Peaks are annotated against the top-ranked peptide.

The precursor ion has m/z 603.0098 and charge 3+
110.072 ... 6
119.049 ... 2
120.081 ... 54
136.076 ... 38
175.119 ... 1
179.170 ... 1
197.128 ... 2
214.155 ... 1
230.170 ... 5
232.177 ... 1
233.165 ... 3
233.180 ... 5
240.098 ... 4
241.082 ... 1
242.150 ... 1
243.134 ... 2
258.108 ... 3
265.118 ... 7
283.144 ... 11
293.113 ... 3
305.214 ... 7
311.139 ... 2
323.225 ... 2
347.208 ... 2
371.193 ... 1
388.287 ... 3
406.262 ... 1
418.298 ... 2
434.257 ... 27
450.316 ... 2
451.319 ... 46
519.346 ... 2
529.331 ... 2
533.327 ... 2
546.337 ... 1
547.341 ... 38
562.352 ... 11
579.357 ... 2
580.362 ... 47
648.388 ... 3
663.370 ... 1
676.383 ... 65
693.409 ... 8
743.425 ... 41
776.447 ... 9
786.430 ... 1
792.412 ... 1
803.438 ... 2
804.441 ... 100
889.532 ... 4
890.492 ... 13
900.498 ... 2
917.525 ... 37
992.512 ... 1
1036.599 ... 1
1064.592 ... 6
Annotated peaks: 451.319 y1 +K(tmtpro) | 580.362 y2 +E | 743.425 y3 +Y | 890.492 y4 +F | 434.257 b1 +(tmtpro)-E | 547.341 b2 +L | 676.383 b3 +E | 804.441 b4 +Q | 917.525 b5 +L | 1064.592 b6 +F | 562.352 y2-18 | 529.331 b2-18 | 786.430 b4-18 | 900.498 b5-17 | 406.262 a1 | 519.346 a2 | 648.388 a3 | 776.447 a4 | 889.532 a5 | 1036.599 a6 | 214.155 int QL-28 | 240.098 int EQ-18 | 242.150 int QL | 243.134 int LE | 258.108 int EQ | 265.118 int YE-28 | 283.144 int FY-28 | 293.113 int YE | 311.139 int FY | 371.193 int LEQ | 120.081 imm(F) | 136.076 imm(Y) | 305.214 cleaved tag
ID: (tmtpro)-ELEQLFYEK(tmtpro)
Certainty: 99%
Other candidates: n/a
Modifications: a TMTpro tag on the N-terminus and a TMTpro tag on K9; Elemental formula: C72[13C]14H133N13[15N]4O24; Calculated mass: 1806.0060 Da; Share of listed intensity explained: 91%; Protein's organism: Python bivittatus; Order not shown by the fragments: none

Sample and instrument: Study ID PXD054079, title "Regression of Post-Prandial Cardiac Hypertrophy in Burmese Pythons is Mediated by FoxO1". The origin of the sample is Python bivittatus. The sample: material: heart ventricle tissue; mixed: pooled feeding timepoints (TMT multiplex). Proteins were subjected to digestion with trypsin. Acquired on Q Exactive HF-X. Charge deconvolution was applied to those fragments whose charge was readable.